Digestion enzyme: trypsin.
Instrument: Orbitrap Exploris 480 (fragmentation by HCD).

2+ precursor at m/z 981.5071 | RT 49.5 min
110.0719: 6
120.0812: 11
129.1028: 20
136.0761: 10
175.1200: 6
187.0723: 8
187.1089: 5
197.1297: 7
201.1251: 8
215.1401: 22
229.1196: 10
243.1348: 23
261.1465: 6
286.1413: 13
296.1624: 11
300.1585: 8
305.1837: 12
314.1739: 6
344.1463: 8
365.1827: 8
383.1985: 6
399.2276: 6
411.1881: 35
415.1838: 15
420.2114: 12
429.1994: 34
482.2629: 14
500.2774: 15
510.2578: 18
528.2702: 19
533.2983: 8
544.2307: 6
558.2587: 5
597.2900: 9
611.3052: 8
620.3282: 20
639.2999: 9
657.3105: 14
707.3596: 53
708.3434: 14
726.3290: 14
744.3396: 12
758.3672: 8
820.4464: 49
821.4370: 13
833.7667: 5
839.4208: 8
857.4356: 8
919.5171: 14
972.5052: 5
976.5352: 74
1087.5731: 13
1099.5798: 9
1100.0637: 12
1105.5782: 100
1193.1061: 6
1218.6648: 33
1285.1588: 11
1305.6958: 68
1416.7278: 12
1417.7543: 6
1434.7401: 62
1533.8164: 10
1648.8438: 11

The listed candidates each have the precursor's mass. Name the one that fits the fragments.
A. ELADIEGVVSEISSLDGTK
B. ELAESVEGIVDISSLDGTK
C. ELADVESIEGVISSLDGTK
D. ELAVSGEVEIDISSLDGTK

ELADVESIEGVISSLDGTK (C). Matches among the b and y ions: 11 for A, 10 for B, 21 for C and 10 for D.

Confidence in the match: very strong
Identified fragments:
129.1028	y1-H2O
187.0723	int AD
201.1251	int SI
215.1401	a2
229.1196	int VE
243.1348	b2
286.1413	int ADV
296.1624	b3-H2O
300.1585	int LAD
305.1837	y3
314.1739	b3
344.1463	int DVE
399.2276	int LADV
411.1881	b4-H2O
415.1838	int ADVE
420.2114	y4
429.1994	b4
500.2774	a5
510.2578	b5-H2O
528.2702	b5
533.2983	y5
620.3282	y6
639.2999	b6-H2O
657.3105	b6
707.3596	y7
726.3290	b7-H2O
744.3396	b7
820.4464	y8
839.4208	b8-H2O
857.4356	b8
919.5171	y9
972.5052	precursor-H2O^2+
976.5352	y10
1087.5731	y11-H2O
1105.5782	y11
1218.6648	y12
1305.6958	y13
1416.7278	y14-H2O
1434.7401	y14
1533.8164	y15
1648.8438	y16